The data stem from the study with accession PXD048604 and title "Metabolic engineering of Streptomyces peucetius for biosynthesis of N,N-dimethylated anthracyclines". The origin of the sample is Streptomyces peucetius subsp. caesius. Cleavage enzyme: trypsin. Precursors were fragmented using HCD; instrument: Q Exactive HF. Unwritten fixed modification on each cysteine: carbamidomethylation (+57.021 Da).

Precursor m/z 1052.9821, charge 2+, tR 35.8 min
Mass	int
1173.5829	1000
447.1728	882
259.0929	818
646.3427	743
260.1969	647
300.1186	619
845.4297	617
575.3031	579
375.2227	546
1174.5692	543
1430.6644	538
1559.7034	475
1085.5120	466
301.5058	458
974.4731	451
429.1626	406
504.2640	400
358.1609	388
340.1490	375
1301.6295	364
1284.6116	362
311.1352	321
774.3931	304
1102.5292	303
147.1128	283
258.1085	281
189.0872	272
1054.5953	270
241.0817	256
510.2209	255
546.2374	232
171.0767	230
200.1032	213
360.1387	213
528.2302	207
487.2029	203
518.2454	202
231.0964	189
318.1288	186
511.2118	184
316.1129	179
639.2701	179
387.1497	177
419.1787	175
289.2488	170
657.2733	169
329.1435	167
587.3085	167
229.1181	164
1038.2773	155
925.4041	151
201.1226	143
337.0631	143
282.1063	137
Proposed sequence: STEEVEEQAQEAQAAEDLK
Match confidence: 99%
Competing matches: nothing close
Modified residues: none; Molecular formula: C85H137N23O39; Share of listed intensity explained: 85%; Bonds covered: 17 of 18; Measured neutral mass: 2103.950 Da
Identified fragments: y1 +K = 147.1128; y2 +L = 260.1969; y3 +D = 375.2227; y4 +E = 504.2640; y5 +A = 575.3031; y6 +A = 646.3427; y7 +Q = 774.3931; y8 +A = 845.4297; y9 +E = 974.4731; y10 +Q = 1102.5292; y11 +A = 1173.5829; y12 +Q = 1301.6295; y13 +E = 1430.6644; y14 +E = 1559.7034; b2 +ST = 189.0872; b3 +E = 318.1288; b4 +E = 447.1728; b5 +V = 546.2374; y10-NH3 = 1085.5120; y12-NH3 = 1284.6116; b2-H2O = 171.0767; b3-H2O = 300.1186; b4-H2O = 429.1626; b5-H2O = 528.2302; b6-H2O = 657.2733; a4 = 419.1787; a5 = 518.2454; internal QA = 200.1032; internal EV-CO = 201.1226; internal EV = 229.1181; internal TE = 231.0964; internal EE-H2O = 241.0817; internal EQ = 258.1085; internal EE = 259.0929; internal EQA-H2O = 311.1352; internal AED = 316.1129; internal EQA = 329.1435; internal EEV-H2O = 340.1490; internal EEV = 358.1609; internal TEE = 360.1387; internal EEQ = 387.1497; internal EEVE = 487.2029